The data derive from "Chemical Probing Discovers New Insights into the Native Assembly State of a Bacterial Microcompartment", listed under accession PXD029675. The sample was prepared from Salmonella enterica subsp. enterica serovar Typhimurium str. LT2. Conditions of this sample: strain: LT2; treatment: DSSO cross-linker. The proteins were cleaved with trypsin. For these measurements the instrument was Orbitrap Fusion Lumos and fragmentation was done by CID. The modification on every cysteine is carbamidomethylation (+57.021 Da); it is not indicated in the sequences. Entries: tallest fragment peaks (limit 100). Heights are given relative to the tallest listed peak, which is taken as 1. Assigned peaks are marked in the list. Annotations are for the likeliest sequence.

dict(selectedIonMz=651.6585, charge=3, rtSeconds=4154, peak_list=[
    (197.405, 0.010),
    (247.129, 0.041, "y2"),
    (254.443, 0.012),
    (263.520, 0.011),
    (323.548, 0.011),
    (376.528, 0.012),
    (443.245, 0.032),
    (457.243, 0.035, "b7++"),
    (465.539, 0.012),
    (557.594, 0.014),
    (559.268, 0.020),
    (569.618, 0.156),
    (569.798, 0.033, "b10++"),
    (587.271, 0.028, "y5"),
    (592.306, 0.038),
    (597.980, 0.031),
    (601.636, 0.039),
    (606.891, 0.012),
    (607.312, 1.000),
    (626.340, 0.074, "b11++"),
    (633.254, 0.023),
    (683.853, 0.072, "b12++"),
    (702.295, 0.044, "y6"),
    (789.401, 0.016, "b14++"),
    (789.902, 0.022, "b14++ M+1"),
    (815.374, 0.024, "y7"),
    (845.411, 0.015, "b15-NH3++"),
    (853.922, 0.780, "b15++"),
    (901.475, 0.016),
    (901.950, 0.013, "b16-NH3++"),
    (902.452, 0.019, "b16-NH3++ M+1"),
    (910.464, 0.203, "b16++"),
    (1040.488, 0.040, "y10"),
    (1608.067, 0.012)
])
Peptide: WEEIKNIPGALDPNEID - fairly confident, 90%
PTMs: none
Elemental formula: C87H133N21O30
Error: +0.5 ppm
Explained intensity: 50%
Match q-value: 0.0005
Stretches of unproven order: W1-I7, P8-A10, P13-N14